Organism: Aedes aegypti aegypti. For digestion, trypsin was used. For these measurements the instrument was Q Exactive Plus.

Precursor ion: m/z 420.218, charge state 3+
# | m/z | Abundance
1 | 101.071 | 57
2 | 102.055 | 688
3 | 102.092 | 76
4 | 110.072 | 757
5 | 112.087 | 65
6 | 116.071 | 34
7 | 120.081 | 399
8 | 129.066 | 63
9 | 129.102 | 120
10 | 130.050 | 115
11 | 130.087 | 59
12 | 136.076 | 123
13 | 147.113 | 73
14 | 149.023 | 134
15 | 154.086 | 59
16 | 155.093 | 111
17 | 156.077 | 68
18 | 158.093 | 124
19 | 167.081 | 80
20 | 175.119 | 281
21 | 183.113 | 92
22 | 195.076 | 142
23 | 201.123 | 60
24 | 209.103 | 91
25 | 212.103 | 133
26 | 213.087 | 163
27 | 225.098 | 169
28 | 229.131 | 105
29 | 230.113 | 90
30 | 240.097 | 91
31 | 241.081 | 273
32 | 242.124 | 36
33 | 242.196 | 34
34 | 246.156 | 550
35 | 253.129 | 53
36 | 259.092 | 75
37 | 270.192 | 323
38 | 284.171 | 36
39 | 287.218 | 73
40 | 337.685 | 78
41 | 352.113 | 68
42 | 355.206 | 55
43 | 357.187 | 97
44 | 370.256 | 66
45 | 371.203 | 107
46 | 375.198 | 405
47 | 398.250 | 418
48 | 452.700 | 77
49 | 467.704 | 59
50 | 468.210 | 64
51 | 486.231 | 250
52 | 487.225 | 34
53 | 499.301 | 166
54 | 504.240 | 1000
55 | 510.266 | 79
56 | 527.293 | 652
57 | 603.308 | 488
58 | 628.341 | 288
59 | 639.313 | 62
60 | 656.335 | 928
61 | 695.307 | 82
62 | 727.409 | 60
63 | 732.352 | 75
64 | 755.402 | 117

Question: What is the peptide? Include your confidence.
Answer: RLQEEVEEAR
Estimated confidence: high, 99%

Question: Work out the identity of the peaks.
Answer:
imm(Q) 101.07
imm(E) 102.06
imm(R-NH3) 112.09
y1-NH3 158.09
y1 175.12
y2-NH3 229.13
internal EE-H2O 241.08
a2 242.20
y2 246.16
internal EE 259.09
b2 270.19
y3-H2O 357.19
a3 370.26
y3 375.20
b3 398.25
y4-H2O 486.23
a4 499.30
y4 504.24
b4-NH3 510.27
b4 527.29
y5 603.31
a5 628.34
b5-NH3 639.31
b5 656.34
a6 727.41
y6 732.35
b6 755.40

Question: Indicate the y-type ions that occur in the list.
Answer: y1, y2, y3, y4, y5 and y6.

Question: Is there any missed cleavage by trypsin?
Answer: It contains 1, located after R1.

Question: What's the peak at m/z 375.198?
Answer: m/z 375.198 is due to y3, that is, the last 3 residues (EAR), charge 1+.